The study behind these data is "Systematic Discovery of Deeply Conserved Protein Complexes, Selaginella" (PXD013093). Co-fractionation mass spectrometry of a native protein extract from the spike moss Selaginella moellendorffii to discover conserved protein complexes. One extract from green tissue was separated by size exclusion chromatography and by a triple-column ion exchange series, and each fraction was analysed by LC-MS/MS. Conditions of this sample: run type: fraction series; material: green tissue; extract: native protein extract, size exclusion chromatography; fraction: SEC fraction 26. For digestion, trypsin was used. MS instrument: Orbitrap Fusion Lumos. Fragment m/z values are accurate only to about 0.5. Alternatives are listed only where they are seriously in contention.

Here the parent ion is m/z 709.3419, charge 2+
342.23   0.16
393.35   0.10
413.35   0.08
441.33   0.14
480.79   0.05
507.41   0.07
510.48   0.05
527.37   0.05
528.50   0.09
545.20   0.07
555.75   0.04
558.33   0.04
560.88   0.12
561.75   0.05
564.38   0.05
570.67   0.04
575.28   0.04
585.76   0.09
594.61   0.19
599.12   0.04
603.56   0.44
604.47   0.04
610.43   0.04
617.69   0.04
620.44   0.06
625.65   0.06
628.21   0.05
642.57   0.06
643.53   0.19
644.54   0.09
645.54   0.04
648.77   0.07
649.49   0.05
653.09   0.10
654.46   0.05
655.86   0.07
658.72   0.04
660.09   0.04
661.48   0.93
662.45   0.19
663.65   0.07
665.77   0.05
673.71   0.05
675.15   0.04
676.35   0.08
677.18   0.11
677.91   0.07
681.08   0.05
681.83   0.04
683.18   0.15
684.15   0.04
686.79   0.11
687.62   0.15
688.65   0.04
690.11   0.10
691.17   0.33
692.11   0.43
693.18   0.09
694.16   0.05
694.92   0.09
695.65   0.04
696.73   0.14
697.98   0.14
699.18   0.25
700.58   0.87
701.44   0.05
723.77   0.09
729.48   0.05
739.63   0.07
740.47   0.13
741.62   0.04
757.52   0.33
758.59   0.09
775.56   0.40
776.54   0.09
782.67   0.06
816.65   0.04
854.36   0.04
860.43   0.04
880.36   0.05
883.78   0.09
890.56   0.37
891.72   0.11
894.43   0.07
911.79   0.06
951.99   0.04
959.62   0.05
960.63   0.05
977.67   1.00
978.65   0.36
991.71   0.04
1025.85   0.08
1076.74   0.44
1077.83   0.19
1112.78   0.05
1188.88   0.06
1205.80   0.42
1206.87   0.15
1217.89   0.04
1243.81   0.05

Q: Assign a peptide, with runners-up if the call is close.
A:
1. IVEVSDNPGNSMR (firm, 99%)

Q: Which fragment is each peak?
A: b3 342.23 | y3 393.35 | a4 413.35 | b4 441.33 | y4 507.41 | b5-H2O 510.48 | b5 528.50 | y5 564.38 | y11-H2O^2+ 594.61 | y11^2+ 603.56 | b6 643.53 | b6 13C 644.54 | y12^2+ 653.09 | y6 661.48 | y6 13C 662.45 | precursor-H2O^2+ 700.58 | b7-H2O 739.63 | b7-NH3 740.47 | b7-NH3 13C 741.62 | b7 757.52 | b7 13C 758.59 | y7 775.56 | y7 13C 776.54 | y8 890.56 | y8 13C 891.72 | b9 911.79 | y9-H2O 959.62 | y9-NH3 960.63 | y9 977.67 | y9 13C 978.65 | b10 1025.85 | y10 1076.74 | y10 13C 1077.83 | b11 1112.78 | y11 1205.80 | y11 13C 1206.87 | b12 1243.81

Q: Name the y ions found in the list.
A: y3, y4, y5, y6, y7, y8, y9, y10, y11 and y12.